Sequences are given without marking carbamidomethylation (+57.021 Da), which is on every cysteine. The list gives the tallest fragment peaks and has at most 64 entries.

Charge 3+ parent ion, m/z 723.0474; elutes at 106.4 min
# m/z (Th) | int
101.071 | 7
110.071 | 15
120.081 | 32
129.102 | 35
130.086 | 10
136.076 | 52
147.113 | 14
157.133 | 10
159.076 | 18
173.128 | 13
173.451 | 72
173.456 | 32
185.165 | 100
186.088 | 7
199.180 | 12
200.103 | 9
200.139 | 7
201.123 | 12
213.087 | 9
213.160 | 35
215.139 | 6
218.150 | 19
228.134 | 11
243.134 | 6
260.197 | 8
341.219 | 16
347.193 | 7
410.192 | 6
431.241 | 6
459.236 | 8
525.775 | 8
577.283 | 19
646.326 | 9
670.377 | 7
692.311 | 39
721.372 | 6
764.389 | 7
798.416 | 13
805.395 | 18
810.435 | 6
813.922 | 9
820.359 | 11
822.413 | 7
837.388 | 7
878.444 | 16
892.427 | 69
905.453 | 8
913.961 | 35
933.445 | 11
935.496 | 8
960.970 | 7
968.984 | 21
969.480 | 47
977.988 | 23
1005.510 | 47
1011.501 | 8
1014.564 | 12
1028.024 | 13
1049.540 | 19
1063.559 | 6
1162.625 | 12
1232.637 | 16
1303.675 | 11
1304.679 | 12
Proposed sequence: LVQAEVSHANILSIDTEEAK
Assignment confidence: firm
Other candidates: none close
Elemental formula: C93H155N25O34
Error: +1.6 ppm
Backbone bonds with an ion: 16 of 19
Source protein: Aldehyde oxidoreductase (SMUL_2101, A0AA86AMD8)
Position in protein: 212-231
Neutral mass: 2166.120 Da
Residues the ladder does not order: L1-V2, S7-H8, T16-E17
Fragment ions:
imm Q 101.07
imm H 110.07
y1-H2O 129.10
y1-NH3 130.09
y1 147.11
a2 185.17
int(AN) 186.09
int(QA) 200.10
y2-H2O 200.14
y2-NH3 201.12
b2 213.16
y2 218.15
int(VQ) 228.13
b3 341.22
y3 347.19
y5 577.28
y6 692.31
y14^2 764.39
y7 805.40
y15^2 813.92
y16^2 878.44
y8 892.43
y17-NH3^2 905.45
y17^2 913.96
b9 935.50
y18-H2O^2 968.98
y18-NH3^2 969.48
y18^2 977.99
y9 1005.51
b10 1049.54
b11 1162.63
y11 1232.64
y12 1303.68
y12 M+1 1304.68

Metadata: Species listed for the study: Sulfurospirillum multivorans and Sulfurospirillum cavolei NBRC 109482. Conditions of this sample: material: cells; extract: crude extract, short SDS gel cleanup. Digestion of the proteins employed trypsin. Instrument and fragmentation method: Orbitrap Fusion, HCD.